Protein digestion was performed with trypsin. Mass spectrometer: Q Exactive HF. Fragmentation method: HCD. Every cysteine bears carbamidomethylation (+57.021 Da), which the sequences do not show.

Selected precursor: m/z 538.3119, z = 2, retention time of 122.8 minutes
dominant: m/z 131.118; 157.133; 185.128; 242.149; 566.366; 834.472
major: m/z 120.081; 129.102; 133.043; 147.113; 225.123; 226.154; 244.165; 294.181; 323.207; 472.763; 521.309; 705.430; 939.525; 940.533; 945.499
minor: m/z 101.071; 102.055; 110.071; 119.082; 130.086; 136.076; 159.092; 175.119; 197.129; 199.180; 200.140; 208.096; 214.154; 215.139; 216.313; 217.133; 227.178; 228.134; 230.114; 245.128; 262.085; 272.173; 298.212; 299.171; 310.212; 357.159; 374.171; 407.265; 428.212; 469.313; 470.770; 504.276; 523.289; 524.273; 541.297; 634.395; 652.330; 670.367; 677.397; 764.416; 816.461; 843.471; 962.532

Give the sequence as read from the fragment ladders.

The precursor, m/z 538.3119 with charge state 2+, has neutral mass 1074.609 Da.

y series from the C-terminal end, starting value H2O + H+ (19.018):
y1 147.113: +128.095 = K
y2 294.181: +147.068 = F
y3 407.265: +113.084 = L/I
y4 521.309: +114.044 = N
y5 634.395: +113.086 = L/I
y6 705.430: +71.035 = A
y7 834.472: +129.042 = E
y8 962.532: +128.060 = Q
Going from the last y ion to the whole peptide (MH+): 113.08 = L/I

matched_peptide = LQEALNLFK; calculated_mass = 1074.607 Da. Note that the steps do not separate L from I.

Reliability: 0.99
Interpreted peaks: 834.472: y7; 242.149: b2; 120.081: immonium F; 129.102: y1-H2O; 147.113: y1; 225.123: b2-NH3; 705.430: y6; 945.499: y8-NH3; 294.181: y2; 472.763: y8-H2O(2+); 521.309: y4; 130.086: y1-NH3; 407.265: y3; 634.395: y5; 428.212: internal EALN; 101.071: immonium Q; 102.055: immonium E; 816.461: y7-H2O; 652.330: b6-NH3; 299.171: internal ALN; 504.276: y4-NH3; 214.154: a2; 962.532: y8